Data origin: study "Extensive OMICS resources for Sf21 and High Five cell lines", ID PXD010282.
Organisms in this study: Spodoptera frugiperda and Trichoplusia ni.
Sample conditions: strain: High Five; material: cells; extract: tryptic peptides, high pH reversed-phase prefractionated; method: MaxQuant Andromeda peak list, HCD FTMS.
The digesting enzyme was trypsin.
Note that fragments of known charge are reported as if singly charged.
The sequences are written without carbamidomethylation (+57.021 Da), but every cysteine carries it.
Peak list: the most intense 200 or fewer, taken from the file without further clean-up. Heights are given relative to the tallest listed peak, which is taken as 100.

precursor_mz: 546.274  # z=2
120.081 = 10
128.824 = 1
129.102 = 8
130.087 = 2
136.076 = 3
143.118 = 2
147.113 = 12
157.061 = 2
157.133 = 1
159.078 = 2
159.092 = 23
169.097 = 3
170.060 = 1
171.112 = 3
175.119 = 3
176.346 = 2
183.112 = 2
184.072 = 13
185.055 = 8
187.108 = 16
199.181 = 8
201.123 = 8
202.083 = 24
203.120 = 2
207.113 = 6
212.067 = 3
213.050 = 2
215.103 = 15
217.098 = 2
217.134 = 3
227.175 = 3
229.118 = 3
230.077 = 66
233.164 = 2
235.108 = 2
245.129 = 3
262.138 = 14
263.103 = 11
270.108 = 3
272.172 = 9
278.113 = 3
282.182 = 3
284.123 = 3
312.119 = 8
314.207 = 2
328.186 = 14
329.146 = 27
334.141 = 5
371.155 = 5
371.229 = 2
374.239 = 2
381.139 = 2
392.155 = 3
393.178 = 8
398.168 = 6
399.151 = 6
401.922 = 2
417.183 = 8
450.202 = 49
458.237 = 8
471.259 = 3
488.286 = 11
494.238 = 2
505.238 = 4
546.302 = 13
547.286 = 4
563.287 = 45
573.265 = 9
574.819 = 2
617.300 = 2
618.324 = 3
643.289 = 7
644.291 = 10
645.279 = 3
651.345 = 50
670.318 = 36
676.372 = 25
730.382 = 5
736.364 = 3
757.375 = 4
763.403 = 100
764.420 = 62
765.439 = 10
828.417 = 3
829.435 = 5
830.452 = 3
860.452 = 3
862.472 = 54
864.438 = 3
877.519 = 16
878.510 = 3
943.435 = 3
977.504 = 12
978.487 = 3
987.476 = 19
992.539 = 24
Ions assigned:
129.102	y1-H2O
130.087	y1-NH3
143.118	int LG-CO
147.113	y1
169.097	int VS-H2O
171.112	int LG
183.112	int SL-H2O
187.108	int VS
199.181	int LL-CO
201.123	int SL
202.083	a2
212.067	b2-H2O
213.050	b2-NH3
215.103	int DV
227.175	int LL
230.077	b2
262.138	y2
312.119	b3-NH3
314.207	int SLL
329.146	b3
371.229	int SLLG
393.178	y3
398.168	b4-H2O
399.151	b4-NH3
417.183	int LGMD
450.202	y4
563.287	y5
676.372	y6
763.403	y7
862.472	y8
977.504	y9
Best match: NDVSLLGMDK (high, 99%)
Molecular formula: C45H78N12O17S | Intensity explained: 53% | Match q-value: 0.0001 | Order taken from the database: none